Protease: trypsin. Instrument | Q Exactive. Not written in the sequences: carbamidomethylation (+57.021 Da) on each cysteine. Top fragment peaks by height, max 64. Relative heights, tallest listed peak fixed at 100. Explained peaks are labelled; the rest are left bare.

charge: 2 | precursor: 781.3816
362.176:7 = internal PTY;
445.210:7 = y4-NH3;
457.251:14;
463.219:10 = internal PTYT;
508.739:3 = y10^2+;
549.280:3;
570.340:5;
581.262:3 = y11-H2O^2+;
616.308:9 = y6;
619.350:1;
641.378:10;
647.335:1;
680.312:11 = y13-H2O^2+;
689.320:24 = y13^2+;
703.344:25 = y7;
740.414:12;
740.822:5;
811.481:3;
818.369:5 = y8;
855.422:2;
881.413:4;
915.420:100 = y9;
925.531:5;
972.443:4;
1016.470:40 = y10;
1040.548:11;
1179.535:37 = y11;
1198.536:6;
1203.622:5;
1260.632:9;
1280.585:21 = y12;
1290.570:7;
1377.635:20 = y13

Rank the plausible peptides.
#1 ALPTYTPDSPGDATR (99%)